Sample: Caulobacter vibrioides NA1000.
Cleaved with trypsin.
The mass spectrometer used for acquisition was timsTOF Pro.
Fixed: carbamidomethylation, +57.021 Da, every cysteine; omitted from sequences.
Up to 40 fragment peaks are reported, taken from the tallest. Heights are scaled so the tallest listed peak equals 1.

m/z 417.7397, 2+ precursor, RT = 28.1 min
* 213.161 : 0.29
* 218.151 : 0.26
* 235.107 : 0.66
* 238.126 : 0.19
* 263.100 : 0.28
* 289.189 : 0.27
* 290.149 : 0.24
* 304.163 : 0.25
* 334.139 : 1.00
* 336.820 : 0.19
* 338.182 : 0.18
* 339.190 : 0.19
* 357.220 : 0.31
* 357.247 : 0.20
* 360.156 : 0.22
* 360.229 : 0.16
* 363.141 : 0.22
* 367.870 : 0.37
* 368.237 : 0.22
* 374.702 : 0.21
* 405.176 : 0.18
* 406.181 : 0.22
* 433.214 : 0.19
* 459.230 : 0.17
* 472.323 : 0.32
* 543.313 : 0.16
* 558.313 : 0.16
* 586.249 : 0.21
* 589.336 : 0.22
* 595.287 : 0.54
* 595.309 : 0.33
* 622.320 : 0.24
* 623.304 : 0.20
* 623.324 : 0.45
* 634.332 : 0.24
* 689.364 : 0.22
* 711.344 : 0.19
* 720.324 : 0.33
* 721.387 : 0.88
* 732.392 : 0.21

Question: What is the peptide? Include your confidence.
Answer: LVDFAAAK
How sure: secure, 99%

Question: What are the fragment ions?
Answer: y2+ 218.151, y3+ 289.189, y4+ 360.229, y6+ 622.320, y7+ 721.387, b2+ 213.161

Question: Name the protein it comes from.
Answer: Xanthine dehydrogenase large subunit (CCNA_02701, A0A0H3CAI4), residues 547 to 554.